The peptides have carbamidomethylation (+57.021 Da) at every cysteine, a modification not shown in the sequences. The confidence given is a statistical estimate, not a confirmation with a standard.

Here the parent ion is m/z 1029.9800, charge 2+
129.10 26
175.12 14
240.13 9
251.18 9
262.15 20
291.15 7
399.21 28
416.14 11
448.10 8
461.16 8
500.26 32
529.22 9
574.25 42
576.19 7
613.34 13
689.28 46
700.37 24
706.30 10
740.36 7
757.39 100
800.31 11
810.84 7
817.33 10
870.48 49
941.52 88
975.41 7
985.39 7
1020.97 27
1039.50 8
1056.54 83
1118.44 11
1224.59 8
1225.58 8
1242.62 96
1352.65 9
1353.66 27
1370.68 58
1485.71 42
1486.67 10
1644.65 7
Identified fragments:
- y7, 757.39
- y11, 1242.62
- y9, 941.52
- y10, 1056.54
- y12, 1370.68
- y8, 870.48
- y13, 1485.71
- y4, 500.26
- y3, 399.21
- y12-NH3, 1353.66
- precursor-H2O++, 1020.97
- y6, 700.37
- y2, 262.15
- y1, 175.12
- y5, 613.34
- y7-NH3, 740.36
Sequences that fit:
* [Carbamyl]-Q[Deamidated]KICDQWDALGSLTHSR, fair

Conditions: In terms of species, the sample is from Homo sapiens. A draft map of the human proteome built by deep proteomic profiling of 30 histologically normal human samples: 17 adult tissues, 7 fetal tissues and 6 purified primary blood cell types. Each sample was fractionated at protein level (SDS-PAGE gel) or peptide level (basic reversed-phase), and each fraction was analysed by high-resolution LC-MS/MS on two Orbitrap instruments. Conditions of this sample: clinical group: histologically normal; time: adult; material: B cells; extract: basic reversed-phase peptide fractionation; method: basic reversed-phase fractionation, LTQ Orbitrap Elite; fraction: 20. The peptide ions were fragmented by HCD.